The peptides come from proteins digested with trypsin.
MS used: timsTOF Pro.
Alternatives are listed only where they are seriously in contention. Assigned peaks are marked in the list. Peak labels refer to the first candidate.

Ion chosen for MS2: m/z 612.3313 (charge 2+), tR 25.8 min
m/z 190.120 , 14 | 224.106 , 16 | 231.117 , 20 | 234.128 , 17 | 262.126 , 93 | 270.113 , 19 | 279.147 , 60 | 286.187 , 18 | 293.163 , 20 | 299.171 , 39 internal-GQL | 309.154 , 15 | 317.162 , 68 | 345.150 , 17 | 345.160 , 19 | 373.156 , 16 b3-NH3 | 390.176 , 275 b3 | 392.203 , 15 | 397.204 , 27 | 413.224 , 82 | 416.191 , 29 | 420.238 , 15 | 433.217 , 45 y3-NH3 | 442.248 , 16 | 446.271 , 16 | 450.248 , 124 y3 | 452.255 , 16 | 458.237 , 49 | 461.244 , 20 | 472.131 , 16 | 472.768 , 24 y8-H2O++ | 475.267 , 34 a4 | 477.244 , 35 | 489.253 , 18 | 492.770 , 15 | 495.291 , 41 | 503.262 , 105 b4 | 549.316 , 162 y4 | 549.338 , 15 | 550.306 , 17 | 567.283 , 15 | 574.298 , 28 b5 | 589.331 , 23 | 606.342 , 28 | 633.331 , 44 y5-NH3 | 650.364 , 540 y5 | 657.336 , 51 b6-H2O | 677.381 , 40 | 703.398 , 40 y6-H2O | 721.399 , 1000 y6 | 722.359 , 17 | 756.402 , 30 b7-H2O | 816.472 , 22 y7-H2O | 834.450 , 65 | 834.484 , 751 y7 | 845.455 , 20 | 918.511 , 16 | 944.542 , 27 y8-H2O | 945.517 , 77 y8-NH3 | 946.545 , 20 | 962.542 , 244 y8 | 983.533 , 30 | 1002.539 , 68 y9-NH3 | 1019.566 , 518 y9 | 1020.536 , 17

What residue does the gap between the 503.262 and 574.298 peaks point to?
The gap amounts to 71.036; the matching residue is alanine (A) at residue mass 71.037.

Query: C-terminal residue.
That is arginine (R).

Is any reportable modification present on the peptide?
Yes, the peptide is modified: carbamidomethylation on the N-terminus.

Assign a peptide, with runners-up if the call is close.
1. [+57.0215]-FGQLATVFQR: probable, 85%

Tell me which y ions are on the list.
y3, y4, y5, y6, y7, y8 and y9.

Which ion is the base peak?
What appears at m/z 721.399 is y6, namely the last 6 residues (ATVFQR), charge 1+.

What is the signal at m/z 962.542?
The m/z 962.542 peak is y8, meaning the last 8 residues (QLATVFQR), charge 1+.

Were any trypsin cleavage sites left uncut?
Missed sites: 0.